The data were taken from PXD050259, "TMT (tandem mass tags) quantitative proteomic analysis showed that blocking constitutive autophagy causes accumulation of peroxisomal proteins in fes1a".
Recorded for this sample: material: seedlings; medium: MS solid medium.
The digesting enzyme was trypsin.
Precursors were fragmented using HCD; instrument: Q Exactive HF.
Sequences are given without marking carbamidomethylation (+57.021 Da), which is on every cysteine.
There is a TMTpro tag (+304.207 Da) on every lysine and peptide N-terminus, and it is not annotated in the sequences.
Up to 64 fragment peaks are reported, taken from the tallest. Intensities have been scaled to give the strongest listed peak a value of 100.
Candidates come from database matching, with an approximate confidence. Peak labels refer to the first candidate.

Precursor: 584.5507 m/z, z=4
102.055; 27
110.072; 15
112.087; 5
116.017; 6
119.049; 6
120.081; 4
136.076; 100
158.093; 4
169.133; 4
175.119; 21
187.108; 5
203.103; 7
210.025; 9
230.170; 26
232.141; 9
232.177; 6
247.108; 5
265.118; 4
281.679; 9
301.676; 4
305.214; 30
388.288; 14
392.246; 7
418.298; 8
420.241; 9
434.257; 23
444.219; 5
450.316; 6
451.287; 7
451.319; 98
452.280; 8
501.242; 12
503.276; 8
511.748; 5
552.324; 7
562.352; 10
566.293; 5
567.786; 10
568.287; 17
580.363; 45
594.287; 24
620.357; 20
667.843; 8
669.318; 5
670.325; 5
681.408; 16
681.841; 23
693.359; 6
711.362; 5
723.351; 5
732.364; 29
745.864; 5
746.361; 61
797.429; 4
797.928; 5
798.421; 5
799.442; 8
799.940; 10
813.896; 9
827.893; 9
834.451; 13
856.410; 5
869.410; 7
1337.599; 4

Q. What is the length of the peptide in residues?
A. The peptide is 14 residues long.

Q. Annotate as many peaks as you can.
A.
y1: 451.319
y2: 580.363
y3: 681.408
b1: 434.257
b2: 594.287
b3: 693.359
b7++: 567.786
b9++: 681.841
b10++: 746.361
b11++: 827.893
y2-H2O: 562.352
y2-H2O++: 281.679
b4-H2O: 732.364
b12-H2O++: 869.410
a2: 566.293
int. YT-H2O: 247.108
int. YT: 265.118
imm. E: 102.055
imm. R-NH3: 112.087
imm. Y: 136.076
whole tag: 305.214

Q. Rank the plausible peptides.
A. ECVGNNRVEEYTEK
Probability: 99%